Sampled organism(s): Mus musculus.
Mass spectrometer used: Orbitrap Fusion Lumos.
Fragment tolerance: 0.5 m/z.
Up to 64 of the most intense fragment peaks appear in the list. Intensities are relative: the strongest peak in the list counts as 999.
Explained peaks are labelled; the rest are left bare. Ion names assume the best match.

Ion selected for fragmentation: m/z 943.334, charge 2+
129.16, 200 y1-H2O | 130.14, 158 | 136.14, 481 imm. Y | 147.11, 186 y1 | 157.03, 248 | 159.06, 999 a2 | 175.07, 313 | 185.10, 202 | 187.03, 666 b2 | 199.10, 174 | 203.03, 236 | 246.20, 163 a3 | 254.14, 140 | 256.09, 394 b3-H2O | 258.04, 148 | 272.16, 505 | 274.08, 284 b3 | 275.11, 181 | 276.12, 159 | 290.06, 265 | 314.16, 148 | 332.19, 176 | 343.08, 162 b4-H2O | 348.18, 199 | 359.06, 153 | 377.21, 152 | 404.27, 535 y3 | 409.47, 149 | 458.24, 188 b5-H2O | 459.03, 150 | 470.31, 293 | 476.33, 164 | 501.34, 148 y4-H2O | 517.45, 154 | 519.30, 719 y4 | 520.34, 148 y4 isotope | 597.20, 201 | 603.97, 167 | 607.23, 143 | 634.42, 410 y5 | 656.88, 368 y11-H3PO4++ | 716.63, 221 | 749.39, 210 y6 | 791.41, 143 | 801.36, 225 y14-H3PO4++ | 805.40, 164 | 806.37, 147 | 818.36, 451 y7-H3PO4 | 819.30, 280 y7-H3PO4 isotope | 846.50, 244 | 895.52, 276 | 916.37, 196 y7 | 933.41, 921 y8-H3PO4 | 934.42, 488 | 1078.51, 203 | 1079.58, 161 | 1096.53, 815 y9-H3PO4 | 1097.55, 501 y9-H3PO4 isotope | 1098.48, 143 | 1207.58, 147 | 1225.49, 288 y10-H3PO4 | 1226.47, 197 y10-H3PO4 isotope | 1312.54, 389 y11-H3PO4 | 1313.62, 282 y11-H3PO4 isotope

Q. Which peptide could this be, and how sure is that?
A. DASSDSEYDS(ph)DDDRTK 0.99

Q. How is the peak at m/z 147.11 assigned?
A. The peak at m/z 147.11 belongs to y1, i.e. the last residue (K), charge 1+.

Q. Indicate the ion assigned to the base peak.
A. The ion observed at m/z 159.06 is a2. It represents the first 2 residues (DA), charge 1+, minus CO.

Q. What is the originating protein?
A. Eukaryotic translation initiation factor 5B (Eif5b, Q05D44), residues 582 to 597.

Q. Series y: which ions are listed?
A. y1, y3, y4, y5, y6 and y7.